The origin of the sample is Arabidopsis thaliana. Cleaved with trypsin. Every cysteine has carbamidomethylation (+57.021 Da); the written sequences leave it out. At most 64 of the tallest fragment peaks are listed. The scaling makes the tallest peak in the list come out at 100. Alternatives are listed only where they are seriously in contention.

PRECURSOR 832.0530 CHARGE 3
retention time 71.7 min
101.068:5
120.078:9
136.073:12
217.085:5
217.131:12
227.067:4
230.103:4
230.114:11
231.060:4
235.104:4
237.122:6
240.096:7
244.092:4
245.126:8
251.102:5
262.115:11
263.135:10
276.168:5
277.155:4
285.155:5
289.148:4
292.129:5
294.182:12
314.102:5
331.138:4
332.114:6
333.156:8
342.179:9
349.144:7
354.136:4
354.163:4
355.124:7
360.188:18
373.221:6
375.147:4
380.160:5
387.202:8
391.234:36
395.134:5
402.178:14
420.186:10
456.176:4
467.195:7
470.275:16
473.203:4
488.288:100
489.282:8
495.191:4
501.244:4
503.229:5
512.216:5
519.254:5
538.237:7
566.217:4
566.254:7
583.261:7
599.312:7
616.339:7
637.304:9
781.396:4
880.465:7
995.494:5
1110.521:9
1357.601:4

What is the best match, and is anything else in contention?
YSFNAVVTQQDMDDTYQPPFK
Chance of being right: 99%
Not ruled out: none close

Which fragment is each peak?
y4 at 488.288, y3 at 391.234, y4-H2O at 470.275, Imm-Y at 136.073, y2 at 294.182, int(TQ) at 230.114, y9 at 1110.521, int(FNA) at 333.156, y5-NH3 at 599.312, y5 at 616.339, y7 at 880.465, b5 at 583.261, y8 at 995.494, b2 at 251.102, b3-H2O at 380.160, int(NAV) at 285.155, b4 at 512.216, int(DT) at 217.085, int(YQ) at 292.129, b7 at 781.396, b4-NH3 at 495.191, int(TQQD) at 473.203, int(DD) at 231.060, int(QD) at 244.092, y2-NH3 at 277.155, b5-NH3 at 566.217

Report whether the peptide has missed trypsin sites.
None present.